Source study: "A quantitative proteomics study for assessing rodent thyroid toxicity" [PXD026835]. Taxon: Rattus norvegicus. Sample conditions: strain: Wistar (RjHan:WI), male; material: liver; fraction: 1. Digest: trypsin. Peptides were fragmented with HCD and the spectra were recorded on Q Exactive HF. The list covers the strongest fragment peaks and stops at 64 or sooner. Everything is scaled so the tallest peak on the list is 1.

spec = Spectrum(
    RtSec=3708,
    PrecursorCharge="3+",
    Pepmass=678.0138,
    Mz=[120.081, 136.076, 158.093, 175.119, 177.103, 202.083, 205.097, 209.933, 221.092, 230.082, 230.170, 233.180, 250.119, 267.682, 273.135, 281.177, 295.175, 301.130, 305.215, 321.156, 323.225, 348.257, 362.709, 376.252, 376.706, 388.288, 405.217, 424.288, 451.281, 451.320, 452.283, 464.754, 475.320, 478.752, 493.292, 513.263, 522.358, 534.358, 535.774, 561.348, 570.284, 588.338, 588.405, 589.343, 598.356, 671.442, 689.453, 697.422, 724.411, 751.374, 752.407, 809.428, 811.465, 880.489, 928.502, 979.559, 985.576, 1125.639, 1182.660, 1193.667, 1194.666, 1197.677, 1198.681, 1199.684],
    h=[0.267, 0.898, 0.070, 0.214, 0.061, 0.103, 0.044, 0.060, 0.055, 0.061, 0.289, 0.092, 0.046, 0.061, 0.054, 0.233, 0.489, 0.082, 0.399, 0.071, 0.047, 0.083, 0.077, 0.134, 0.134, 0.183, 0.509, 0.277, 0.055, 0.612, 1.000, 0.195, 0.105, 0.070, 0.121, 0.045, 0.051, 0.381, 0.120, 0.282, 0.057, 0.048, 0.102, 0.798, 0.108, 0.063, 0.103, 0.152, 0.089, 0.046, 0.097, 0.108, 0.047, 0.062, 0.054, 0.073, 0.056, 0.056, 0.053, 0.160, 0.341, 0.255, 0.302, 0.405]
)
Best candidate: (tmtpro)-FHYGFNSNYM(ox)K(tmtpro) (prob. 0.99)
Modifications: a TMTpro tag on the N-terminus, oxidation on M10 and a TMTpro tag on K11 | Chemical formula: C82[13C]14H136N18[15N]4O24S | Calculated monoisotopic mass: 2031.0170 Da | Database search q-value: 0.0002
Matched peaks: 120.081 immonium F; 136.076 immonium Y; 177.103 internal-GF-CO; 202.083 internal-NS; 205.097 internal-GF; 221.092 internal-YG; 273.135 internal-HY-CO; 295.175 b2++; 301.130 internal-HY; 305.215 whole tag; 376.706 b3++; 405.217 b4++; 424.288 a1+; 451.320 y1+; 452.283 b1+; 478.752 b5++; 534.358 y2-CH4SO+; 535.774 b6++; 561.348 a2+; 570.284 b7-H2O++; 589.343 b2+; 598.356 y2+; 697.422 y3-CH4SO+; 724.411 a3+; 752.407 b3+; 809.428 b4+; 811.465 y4-CH4SO+
Looks chimeric with: (tmtpro)-AVLTVTQYR, 2+, precursor 677.91. Ions: 175.119 y1+; 475.320 b2+; 588.405 b3+; 689.453 b4+; 880.489 y7+; 979.559 y8+